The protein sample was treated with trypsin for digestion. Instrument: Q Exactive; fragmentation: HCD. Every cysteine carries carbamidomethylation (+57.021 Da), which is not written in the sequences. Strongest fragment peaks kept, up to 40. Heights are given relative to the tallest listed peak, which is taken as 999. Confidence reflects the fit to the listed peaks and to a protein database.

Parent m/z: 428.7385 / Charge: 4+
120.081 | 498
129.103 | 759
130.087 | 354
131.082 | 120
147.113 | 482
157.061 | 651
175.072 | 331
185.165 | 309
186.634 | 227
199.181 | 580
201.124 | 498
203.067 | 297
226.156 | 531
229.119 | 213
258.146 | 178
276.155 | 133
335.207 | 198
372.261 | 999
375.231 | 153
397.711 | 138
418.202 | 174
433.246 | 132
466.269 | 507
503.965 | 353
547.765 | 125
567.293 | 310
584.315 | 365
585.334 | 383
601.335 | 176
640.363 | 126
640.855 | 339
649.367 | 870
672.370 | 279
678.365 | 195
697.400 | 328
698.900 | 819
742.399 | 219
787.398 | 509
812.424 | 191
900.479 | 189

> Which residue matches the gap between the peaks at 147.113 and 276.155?
That is a gap of 129.042, so it matches glutamate (E) (residue mass 129.043).

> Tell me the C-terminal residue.
Lysine, written K.

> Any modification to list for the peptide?
No modifications to list.

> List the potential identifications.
{"SDIVQLRGPKNEVEK": "99%"}

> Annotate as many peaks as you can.
129.103 is y(1)-H2O, 130.087 is y(1)-NH3, 147.113 is y(1), 175.072 is a(2), 203.067 is b(2), 258.146 is y(2)-H2O, 276.155 is y(2), 433.246 is y(11)^3, 466.269 is y(12)^3, 503.965 is y(13)^3, 585.334 is y(10)^2, 640.363 is y(11)-H2O^2, 640.855 is y(11)-NH3^2, 649.367 is y(11)^2, 698.900 is y(12)^2, 900.479 is y(8)
Apparently also in the isolation window: ILQERAVLDANDPKK, charge 4, m/z 428.24; its peaks: 372.261 is y(3), 601.335 is y(5), 672.370 is y(6), 787.398 is y(7)